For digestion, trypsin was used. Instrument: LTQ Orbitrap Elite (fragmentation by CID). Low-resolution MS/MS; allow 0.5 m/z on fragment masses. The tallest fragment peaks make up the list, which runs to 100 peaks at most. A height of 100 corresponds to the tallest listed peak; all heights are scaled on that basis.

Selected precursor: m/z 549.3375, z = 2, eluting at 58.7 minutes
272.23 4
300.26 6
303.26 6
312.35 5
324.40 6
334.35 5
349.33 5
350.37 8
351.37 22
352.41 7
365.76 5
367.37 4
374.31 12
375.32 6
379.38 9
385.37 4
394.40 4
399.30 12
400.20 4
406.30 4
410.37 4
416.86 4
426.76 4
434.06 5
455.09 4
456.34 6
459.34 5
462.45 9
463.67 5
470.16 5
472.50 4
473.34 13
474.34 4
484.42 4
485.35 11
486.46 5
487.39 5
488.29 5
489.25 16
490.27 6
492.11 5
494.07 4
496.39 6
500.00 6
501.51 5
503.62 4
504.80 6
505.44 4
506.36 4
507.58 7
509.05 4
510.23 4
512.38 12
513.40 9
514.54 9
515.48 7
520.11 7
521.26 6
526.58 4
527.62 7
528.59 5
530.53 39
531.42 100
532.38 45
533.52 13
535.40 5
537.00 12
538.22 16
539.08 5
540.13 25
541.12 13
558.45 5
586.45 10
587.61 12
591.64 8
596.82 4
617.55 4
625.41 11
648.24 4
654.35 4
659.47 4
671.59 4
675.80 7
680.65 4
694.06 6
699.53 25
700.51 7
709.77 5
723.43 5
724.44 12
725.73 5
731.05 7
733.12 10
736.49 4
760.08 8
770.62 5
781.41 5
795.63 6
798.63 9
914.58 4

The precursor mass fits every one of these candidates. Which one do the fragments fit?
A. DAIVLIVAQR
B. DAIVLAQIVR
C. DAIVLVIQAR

A - DAIVLIVAQR. Matching b and y ions: 15 for A, 11 for B and 13 for C.

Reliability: 99%
Peak assignments:
| m/z | ion |
|---|---|
| 272.23 | a3 |
| 300.26 | b3 |
| 303.26 | y2 |
| 374.31 | y3 |
| 399.30 | b4 |
| 400.20 | b4 isotope |
| 473.34 | y4 |
| 474.34 | y4 isotope |
| 512.38 | b5 |
| 586.45 | y5 |
| 625.41 | b6 |
| 699.53 | y6 |
| 700.51 | y6 isotope |
| 724.44 | b7 |
| 795.63 | b8 |
| 798.63 | y7 |